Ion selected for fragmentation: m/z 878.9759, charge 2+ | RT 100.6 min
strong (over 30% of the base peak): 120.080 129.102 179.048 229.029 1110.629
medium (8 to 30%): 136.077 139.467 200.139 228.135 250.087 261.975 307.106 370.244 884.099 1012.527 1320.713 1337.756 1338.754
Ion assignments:
y1 179.05
internal-LN-CO 200.14
internal-LN 228.14
y2 250.09
y3 307.11
b3 370.24
b10 1110.63
b12 1337.76
b12+i 1338.75
Leading candidate: KLQPIALSC(+57.02)VLNIGAC(+57.02) (probable)
Theoretical neutral mass: 1755.9375 Da; Bonds covered: 6 of 15; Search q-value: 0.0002; Source protein: Peptidyl-prolyl cis-trans isomerase D (PPID, Q08752); Location: 267-282; Organism: Homo sapiens

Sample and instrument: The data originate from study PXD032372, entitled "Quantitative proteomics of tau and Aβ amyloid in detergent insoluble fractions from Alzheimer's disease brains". Sampled organism(s): Homo sapiens. Sarkosyl-insoluble pellets from frontal cortex of Alzheimer's disease brains were analysed by quantitative proteomics to measure amyloid-beta and tau peptides and their modifications. All runs are from AD brains; there is no control group. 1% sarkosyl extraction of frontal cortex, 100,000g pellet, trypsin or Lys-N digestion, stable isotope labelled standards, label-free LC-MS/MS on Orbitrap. Experimental condition: material: frontal cortex; clinical group: Alzheimer's disease. Cleavage enzyme: Lys-N. Instrument and fragmentation method: Orbitrap Eclipse, HCD.